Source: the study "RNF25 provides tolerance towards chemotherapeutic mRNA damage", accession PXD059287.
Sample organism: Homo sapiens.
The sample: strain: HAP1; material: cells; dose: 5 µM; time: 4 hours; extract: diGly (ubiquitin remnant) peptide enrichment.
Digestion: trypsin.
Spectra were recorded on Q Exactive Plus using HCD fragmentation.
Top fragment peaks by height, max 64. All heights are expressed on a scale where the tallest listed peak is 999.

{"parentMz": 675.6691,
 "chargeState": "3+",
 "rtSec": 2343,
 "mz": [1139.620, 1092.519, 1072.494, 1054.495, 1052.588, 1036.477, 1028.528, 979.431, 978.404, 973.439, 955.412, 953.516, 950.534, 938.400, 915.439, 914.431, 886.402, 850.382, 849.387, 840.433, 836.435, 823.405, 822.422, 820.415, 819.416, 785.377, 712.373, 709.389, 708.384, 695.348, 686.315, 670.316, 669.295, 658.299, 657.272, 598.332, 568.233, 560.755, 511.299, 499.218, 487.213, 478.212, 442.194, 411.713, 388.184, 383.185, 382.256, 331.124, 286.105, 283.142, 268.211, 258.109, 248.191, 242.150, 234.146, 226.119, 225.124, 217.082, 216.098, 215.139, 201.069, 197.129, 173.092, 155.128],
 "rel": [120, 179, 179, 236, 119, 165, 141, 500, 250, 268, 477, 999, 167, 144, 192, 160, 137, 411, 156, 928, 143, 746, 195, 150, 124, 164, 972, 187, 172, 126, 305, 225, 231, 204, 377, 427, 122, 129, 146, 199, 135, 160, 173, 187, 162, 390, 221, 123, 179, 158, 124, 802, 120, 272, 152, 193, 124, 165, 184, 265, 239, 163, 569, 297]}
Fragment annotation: y1 at 155.128 | b2 at 173.092 | int SQ at 216.098 | int TD at 217.082 | int PQ at 226.119 | int IQ at 242.150 | y2 at 268.211 | int QGP at 283.142 | int NSE at 331.124 | y3 at 382.256 | b4 at 388.184 | y7-H2O++ at 411.713 | int PQTD at 442.194 | y4 at 511.299 | y5 at 598.332 | b7 at 670.316 | y6-NH3 at 695.348 | y6 at 712.373 | y15++ at 819.416 | y7-H2O at 822.422 | y7-NH3 at 823.405 | y7 at 840.433 | b9 at 886.402 | y8 at 953.516 | b10-H2O at 955.412 | y9 at 1052.588 | b11-H2O at 1054.495 | b11 at 1072.494 | y10 at 1139.620
Proposed sequence: TASQGPQTDSVIQNSENIK(+8) - 0.99
Formula: C76[13C]6H137N23[15N]2O34
Calculated mass: 2023.9902 Da
Precursor mass error: -2.3 ppm
Matched intensity: 53%
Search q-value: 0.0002
Species: Homo sapiens
Order not fixed by the main ion series: T1-A2, S3-Q4, G5-Q7, T8-D9